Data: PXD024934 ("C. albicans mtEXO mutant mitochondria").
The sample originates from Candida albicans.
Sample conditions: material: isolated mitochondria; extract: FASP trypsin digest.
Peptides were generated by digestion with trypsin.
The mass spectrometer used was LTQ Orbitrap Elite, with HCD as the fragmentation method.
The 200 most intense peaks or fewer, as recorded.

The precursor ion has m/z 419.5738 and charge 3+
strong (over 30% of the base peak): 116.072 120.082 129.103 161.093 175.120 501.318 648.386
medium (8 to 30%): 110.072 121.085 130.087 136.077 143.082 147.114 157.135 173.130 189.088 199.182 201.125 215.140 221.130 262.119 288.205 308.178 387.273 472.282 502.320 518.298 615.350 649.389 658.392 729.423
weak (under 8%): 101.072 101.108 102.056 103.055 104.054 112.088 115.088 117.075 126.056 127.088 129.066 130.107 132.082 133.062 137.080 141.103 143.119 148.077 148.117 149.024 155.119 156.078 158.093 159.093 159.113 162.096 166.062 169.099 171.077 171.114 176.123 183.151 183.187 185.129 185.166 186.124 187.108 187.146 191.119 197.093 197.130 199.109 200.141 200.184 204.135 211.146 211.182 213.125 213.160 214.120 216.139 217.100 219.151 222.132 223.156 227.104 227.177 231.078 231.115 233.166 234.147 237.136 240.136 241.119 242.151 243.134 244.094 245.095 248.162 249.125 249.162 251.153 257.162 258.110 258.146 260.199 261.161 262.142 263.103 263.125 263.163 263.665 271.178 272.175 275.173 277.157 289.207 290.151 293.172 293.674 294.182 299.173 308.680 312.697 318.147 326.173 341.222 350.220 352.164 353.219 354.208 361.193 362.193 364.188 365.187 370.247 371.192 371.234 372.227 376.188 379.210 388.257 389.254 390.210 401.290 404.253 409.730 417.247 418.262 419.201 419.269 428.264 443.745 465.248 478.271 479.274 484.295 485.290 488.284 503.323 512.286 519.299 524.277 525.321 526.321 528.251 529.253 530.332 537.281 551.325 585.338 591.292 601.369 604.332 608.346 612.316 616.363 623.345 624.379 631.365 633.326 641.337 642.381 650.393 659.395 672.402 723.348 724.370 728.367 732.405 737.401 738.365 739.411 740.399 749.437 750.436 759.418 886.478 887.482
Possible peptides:
1. KEIFDVHLQK	99%
Calculated mass: 1255.6925 Da | Share of listed intensity explained: 25% | Bonds covered: 8 of 9 | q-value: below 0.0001 | Protein: M-AAA protease subunit (CAALFM_C200700WA, Q5AD10) | Organism: Candida albicans | Measured neutral mass: 1255.700 Da | Order not shown by the fragments: K1-E2
Ions assigned:
* 120.082 = immonium F
* 129.103 = y1-H2O
* 110.072 = immonium H
* 147.114 = y1
* 130.087 = y1-NH3
* 121.085 = immonium F iso1
* 518.298 = b4
* 258.146 = b2
* 240.136 = b2-H2O
* 388.257 = y3
* 101.072 = immonium Q
* 263.163 = y4^2+
* 739.411 = y6
* 241.119 = b2-NH3
* 886.478 = y7
* 525.321 = y4
* 312.697 = y5^2+
* 352.164 = internal DVH
* 102.056 = immonium E
* 275.173 = y2
* 732.405 = b6
* 101.108 = a1
* 257.162 = y2-H2O
* 371.234 = b3
* 370.247 = y3-H2O
* 633.326 = b5
* 130.107 = y1-H2O iso1
* 379.210 = internal HLQ
* 624.379 = y5
* 887.482 = y7 iso1
* 465.248 = internal DVHL
* 353.219 = b3-H2O
* 443.745 = y7^2+
* 526.321 = y4 iso1
* 354.208 = b3-NH3
* 148.117 = y1 iso1
* 519.299 = b4 iso1
* 350.220 = internal VHL
* 263.665 = y4^2+ iso1
* 376.188 = internal IFD
Likely interfering peptide: STFNVLR [z=2] - y1 175.120, b2 189.088, y2 288.205, y3 387.273, y4 501.318, y5 648.386, y6 749.437